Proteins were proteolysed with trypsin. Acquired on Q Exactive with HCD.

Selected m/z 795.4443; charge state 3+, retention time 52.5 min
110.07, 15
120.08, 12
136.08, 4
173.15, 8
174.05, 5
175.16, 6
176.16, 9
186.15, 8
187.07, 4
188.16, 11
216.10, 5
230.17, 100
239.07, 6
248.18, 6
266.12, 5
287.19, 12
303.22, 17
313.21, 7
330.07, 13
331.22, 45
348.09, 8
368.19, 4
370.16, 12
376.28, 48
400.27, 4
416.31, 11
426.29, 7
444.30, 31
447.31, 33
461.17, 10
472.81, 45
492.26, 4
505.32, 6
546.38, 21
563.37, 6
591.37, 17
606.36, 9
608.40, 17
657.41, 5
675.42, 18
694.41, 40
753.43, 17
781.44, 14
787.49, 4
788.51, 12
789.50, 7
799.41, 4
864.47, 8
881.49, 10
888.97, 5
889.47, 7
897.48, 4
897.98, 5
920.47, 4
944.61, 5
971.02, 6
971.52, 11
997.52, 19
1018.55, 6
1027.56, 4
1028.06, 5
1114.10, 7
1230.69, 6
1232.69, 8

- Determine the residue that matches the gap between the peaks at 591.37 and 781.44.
  The interval measures 190.07 and matches tryptophan (W) with oxidation to kynurenine, residue mass 190.07.

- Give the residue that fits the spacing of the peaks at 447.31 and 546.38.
  Here the gap is 99.07, a match for valine (V) with its residue mass of 99.07.

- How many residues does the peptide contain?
  16 residues long.

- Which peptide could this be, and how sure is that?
  * [TMT6plex]-TIFW[Trp->Kynurenin]TDSQLDRIEVAK[TMT6plex], 0.90

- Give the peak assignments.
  [(120.08, "Imm-F"), (216.10, "int. SQ"), (230.17, "cleaved tag"), (303.22, "a1"), (331.22, "b1"), (376.28, "y1"), (416.31, "a2"), (426.29, "b2-H2O"), (444.30, "b2"), (447.31, "y2"), (472.81, "y6^2"), (546.38, "y3"), (563.37, "a3"), (591.37, "b3"), (657.41, "y4-H2O"), (675.42, "y4"), (694.41, "y10^2"), (781.44, "b4"), (788.51, "y5"), (888.97, "y13-NH3^2"), (889.47, "y13-NH3^2 M+1"), (897.48, "y13^2"), (897.98, "y13^2 M+1"), (944.61, "y6"), (971.02, "y14^2"), (971.52, "y14^2 M+1"), (997.52, "b6"), (1018.55, "y15-H2O^2"), (1027.56, "y15^2"), (1028.06, "y15^2 M+1")]

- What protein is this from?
  Nidogen-1 (Nid1, P10493), residues 1032 to 1047.

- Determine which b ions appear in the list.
  b1, b2, b3, b4 and b6.